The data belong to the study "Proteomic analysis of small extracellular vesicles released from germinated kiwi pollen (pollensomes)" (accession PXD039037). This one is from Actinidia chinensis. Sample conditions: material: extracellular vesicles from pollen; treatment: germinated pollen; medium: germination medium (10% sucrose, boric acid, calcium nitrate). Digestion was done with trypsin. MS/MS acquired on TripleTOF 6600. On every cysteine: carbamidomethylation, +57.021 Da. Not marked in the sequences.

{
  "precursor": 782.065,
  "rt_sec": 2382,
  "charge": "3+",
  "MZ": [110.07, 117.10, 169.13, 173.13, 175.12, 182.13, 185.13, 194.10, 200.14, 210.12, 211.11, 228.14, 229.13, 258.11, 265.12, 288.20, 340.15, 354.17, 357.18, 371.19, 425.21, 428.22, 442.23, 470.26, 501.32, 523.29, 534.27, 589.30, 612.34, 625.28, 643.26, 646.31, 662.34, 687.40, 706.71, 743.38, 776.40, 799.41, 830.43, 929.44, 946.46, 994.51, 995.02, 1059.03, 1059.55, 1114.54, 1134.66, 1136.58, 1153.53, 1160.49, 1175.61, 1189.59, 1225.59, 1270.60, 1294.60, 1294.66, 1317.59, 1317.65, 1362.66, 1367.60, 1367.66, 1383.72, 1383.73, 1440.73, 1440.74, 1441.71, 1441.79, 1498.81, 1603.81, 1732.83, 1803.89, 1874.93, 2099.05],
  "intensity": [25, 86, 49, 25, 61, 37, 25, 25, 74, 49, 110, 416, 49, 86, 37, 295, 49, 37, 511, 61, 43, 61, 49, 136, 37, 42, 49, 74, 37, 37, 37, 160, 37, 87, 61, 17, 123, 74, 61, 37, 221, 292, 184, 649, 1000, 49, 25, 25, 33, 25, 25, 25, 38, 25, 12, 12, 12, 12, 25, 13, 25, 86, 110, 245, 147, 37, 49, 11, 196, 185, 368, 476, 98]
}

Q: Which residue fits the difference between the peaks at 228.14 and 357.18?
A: Delta = 129.04; match: glutamate (E) (residue mass 129.04).

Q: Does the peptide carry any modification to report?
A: No, none to report.

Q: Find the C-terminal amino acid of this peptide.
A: Arginine, R.

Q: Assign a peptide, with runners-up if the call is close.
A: VQEIAAEYGPNLIFHQMDLR
Conf.: 99%
Runners-up: -

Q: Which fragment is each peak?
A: {"y8+": 1059.55, "y18++": 1059.03, "b3+": 357.18, "y16+": 1874.93, "b2+": 228.14, "y15+": 1803.89, "y2+": 288.20, "y17++": 994.51, "y7+": 946.46, "y13+": 1603.81, "y14+": 1732.83, "y12+": 1440.74, "b4+": 470.26, "p-NH3+++": 776.40, "y18-H2O+": 2099.05, "internal-QE": 258.11, "y11+": 1383.72, "a2+": 200.14, "y1+": 175.12, "y4+": 534.27, "b2-H2O+": 210.12, "b3-NH3+": 340.15, "internal-QEIA": 442.23, "y19-NH3++": 1114.54, "b5-H2O+": 523.29, "y7-NH3+": 929.44, "b6+": 612.34, "y5+": 662.34, "imm. H": 110.07, "internal-IA": 185.13}

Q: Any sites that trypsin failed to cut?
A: Missed cleavages: none.